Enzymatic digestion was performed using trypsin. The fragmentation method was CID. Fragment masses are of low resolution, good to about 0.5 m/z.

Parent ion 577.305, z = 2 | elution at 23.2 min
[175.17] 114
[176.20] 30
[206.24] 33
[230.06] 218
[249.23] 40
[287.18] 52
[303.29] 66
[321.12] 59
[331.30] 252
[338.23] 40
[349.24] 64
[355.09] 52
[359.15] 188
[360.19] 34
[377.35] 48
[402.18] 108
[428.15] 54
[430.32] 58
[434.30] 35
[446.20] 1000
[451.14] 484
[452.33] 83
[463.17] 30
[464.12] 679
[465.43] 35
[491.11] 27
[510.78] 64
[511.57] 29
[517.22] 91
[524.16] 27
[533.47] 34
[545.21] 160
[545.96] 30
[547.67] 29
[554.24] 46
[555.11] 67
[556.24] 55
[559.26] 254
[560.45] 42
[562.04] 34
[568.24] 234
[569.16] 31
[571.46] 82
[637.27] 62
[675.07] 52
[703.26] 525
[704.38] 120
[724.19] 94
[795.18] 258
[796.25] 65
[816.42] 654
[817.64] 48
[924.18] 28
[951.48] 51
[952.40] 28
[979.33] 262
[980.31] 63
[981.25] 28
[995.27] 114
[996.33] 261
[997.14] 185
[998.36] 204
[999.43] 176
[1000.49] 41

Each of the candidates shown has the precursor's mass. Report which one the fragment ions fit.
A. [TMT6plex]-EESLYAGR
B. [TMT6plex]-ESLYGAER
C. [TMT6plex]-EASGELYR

C fits best. Matched ions (b and y): 5 for A, 7 for B and 12 for C.

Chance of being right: 98%
Fragment ions:
175.17 y1
338.23 y2
451.14 y3
637.27 y5
724.19 y6
795.18 y7
359.15 b1
430.32 b2
517.22 b3
703.26 b5
816.42 b6
979.33 b7
321.12 y2-NH3
331.30 a1
402.18 a2
568.24 prec-H2O++
360.19 b1 isotope
452.33 y3 isotope
704.38 b5 isotope
796.25 y7 isotope
980.31 b7 isotope